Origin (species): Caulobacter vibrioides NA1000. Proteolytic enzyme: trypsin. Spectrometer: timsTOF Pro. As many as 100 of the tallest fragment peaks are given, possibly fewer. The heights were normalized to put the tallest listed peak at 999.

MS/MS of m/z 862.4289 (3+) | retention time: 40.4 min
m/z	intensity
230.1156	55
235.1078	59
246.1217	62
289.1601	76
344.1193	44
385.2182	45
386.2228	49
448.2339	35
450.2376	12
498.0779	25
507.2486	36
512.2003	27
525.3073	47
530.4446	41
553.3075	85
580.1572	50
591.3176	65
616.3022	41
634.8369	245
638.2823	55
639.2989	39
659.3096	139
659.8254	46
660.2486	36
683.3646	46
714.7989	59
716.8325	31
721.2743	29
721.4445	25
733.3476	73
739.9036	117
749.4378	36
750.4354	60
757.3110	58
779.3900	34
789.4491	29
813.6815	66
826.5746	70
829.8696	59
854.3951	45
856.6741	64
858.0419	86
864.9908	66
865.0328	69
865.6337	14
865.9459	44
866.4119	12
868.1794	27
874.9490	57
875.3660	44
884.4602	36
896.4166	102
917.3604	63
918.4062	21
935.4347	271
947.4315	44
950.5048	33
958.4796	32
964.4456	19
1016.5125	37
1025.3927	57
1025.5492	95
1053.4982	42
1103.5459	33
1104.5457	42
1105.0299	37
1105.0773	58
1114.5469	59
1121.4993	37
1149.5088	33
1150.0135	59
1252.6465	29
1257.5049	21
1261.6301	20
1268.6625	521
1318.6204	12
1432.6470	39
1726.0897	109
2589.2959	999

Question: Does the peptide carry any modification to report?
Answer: No, nothing to report.

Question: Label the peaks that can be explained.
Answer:
448.2339: y3 +SWR
935.4347: y8
659.3096: y12++
1432.6470: y13 +D
716.8325: y13++
854.3951: y15++ +FK
385.2182: b3 +LRD
553.3075: b5 +PA
749.4378: b7 +PV
1025.5492: b9 +EF
1268.6625: b11 +KD
634.8369: b11++
683.3646: b12++ +P
739.9036: b13++ +L
918.4062: y8-NH3
865.9459: b16-NH3++
958.4796: b18-H2O++
1104.5457: b21-NH3++

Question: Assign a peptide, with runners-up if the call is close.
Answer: LRDPAPVEFKDPLGDPGEGFSWR
Conf.: 99%
Close rivals: none

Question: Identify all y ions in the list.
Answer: y3, y8, y12, y13 and y15.

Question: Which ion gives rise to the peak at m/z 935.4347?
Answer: The identity of the m/z 935.4347 peak is y8: the last 8 residues (PGEGFSWR), charge 1+.

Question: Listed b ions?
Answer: b3, b5, b7, b9, b11, b12 and b13.

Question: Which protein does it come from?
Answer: Uncharacterized protein (CCNA_01135, A0A0H3C776), residues 34 to 56.